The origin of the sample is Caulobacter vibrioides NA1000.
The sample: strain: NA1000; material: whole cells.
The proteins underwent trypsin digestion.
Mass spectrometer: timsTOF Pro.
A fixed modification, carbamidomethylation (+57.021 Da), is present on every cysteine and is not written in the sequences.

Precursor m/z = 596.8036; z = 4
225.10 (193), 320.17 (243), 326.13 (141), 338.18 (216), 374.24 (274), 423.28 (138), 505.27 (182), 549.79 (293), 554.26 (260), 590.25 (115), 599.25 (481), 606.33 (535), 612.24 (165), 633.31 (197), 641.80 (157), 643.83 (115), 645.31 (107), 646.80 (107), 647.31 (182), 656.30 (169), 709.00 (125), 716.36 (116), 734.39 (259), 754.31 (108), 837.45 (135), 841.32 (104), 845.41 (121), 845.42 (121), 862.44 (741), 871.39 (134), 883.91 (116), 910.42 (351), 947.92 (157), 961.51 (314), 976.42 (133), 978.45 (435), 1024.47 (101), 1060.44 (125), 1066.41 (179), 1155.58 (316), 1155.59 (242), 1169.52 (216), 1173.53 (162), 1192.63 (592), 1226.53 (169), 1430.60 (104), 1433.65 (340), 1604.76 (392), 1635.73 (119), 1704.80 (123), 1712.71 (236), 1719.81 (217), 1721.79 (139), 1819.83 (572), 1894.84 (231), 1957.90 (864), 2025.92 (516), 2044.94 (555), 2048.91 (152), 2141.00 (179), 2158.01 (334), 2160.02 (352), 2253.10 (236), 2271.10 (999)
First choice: ILLSHTDGNFMGHVQQTMGAVK
Certainty: near certain, 99%
Elemental formula: C103H166N30O31S2
Intensity explained: 45%
Bonds covered: 14 of 21
Protein match: thioredoxin-dependent peroxiredoxin (CCNA_01745, A0A0H3C7B2)
Species: Caulobacter vibrioides
Peak identities: internal-SH 225.10; internal-LSH-H2O 320.17; internal-MGH 326.13; internal-LSH 338.18; y4 374.24; y5 505.27; y6 606.33; y7 734.39; b8 837.45; y8-NH3 845.41; y8 862.44; y9 961.51; y11 1155.59; y15 1604.76; y16 1719.81; y18 1957.90; y19 2044.94; y20-NH3 2141.00; y20 2158.01; y21-H2O 2253.10; y21 2271.10